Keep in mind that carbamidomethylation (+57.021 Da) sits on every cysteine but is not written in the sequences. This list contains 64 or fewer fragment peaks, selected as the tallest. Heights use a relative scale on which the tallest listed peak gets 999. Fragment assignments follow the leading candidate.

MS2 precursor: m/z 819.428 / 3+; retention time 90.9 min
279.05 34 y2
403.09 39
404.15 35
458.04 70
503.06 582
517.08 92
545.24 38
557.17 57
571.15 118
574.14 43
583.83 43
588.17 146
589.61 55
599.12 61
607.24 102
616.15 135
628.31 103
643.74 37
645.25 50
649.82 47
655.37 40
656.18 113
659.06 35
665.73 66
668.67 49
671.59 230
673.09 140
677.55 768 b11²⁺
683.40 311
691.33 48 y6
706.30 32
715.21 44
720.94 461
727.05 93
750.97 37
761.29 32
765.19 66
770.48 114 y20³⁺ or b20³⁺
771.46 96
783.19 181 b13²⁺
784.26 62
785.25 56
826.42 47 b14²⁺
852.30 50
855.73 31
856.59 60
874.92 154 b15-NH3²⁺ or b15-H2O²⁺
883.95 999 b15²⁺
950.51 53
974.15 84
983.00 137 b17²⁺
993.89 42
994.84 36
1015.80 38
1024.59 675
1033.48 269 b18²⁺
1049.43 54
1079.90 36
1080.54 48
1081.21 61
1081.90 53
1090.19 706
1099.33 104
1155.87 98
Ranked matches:
- M(+15.99)SKHVERPIIFPISNPTTLME (fairly high, 90%)
Share of listed intensity explained: 31%
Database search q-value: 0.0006
Taxon: Schizosaccharomyces pombe
Observed mass: 2455.262 Da
Stretches of unproven order: M1-F11, P12-I13, P16-T17, M20-E21

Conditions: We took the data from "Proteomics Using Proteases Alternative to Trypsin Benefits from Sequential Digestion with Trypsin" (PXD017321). The biological material was derived from Schizosaccharomyces pombe OY26. Sample details: strain: oy26; material: whole cell lysate; extract: in-gel digest with GluC. Proteins were cut into peptides with Glu-C. Tandem mass spectra were obtained on LTQ Orbitrap Elite by means of CID fragmentation. Fragment m/z values are accurate only to about 0.5.